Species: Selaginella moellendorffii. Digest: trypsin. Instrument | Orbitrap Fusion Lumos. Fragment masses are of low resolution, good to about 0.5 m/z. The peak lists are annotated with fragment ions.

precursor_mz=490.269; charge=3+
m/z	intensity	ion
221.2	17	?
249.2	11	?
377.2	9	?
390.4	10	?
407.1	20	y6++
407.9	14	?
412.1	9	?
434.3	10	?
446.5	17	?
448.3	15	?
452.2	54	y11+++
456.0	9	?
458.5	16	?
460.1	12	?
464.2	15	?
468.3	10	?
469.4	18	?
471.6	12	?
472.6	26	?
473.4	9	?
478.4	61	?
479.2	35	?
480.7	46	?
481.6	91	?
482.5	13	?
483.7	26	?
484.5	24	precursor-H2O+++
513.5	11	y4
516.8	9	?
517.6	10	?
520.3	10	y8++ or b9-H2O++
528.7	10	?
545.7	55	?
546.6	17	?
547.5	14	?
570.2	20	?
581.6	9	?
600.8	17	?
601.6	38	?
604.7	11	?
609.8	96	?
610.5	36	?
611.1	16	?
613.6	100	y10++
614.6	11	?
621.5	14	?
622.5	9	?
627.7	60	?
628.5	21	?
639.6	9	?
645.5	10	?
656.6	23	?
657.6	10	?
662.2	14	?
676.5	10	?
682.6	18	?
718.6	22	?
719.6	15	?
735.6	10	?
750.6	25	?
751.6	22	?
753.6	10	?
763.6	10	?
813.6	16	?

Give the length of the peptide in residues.
Residue count: 12.

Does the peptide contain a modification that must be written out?
Negative.

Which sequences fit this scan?
DKSVLLWNTQHK (confident, 99%)

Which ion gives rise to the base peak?
For m/z 613.6, the assignment is y10++: the last 10 residues (SVLLWNTQHK), charge 2+.

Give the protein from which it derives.
Uncharacterized protein (SELMODRAFT_144795, D8R8P3), residues 37 to 48; it is shared, with other genes numbering 1.

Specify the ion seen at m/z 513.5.
m/z 513.5 is labelled y4, which refers to the last 4 residues (TQHK), charge 1+.